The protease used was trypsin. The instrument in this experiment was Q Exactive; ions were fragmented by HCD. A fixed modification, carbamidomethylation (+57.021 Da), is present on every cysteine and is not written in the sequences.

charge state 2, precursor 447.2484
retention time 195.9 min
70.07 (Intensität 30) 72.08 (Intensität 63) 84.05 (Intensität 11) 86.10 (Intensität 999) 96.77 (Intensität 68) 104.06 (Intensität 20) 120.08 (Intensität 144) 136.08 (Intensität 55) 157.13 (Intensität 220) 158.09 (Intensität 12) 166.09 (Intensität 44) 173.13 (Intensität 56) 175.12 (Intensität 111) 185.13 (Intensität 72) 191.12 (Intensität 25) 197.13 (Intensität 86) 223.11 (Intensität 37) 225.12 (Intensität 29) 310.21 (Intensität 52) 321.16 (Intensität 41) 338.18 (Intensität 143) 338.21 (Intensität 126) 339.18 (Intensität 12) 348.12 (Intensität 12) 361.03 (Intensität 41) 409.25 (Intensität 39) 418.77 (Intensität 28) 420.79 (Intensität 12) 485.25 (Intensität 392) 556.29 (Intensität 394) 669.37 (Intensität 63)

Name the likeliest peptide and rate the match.
(-17.03)-QLLAFYR, 99%

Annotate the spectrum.
y1 175.12, y2 338.18, y3 485.25, y4 556.29, y5 669.37, b2 225.12, b3 338.21, b4 409.25, y1-17 158.09, y2-17 321.16, a1 84.05, a2 197.13, a3 310.21, internal LA-28 157.13, internal LA 185.13, imm(L/I) 86.10, imm(F) 120.08, imm(Y) 136.08